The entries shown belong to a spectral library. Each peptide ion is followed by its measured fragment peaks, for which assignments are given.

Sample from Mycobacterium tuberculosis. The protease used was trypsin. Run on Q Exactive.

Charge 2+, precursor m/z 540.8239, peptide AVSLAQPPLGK
[110.137, 7]
[136.077, 7]
[143.118, 67] "a2"
[144.447, 7]
[171.113, 32] "b2"
[173.127, 20] "int SL-CO"
[198.662, 7]
[201.123, 14] "int SL"
[213.631, 60]
[235.106, 15]
[240.135, 9] "b3-H2O"
[258.147, 13] "b3"
[301.059, 8]
[383.227, 10]
[414.271, 9] "y4"
[511.323, 100] "y5"
[621.375, 9]
[710.411, 12]
[806.997, 7]
[910.534, 19] "y9"
Match confidence: 0.99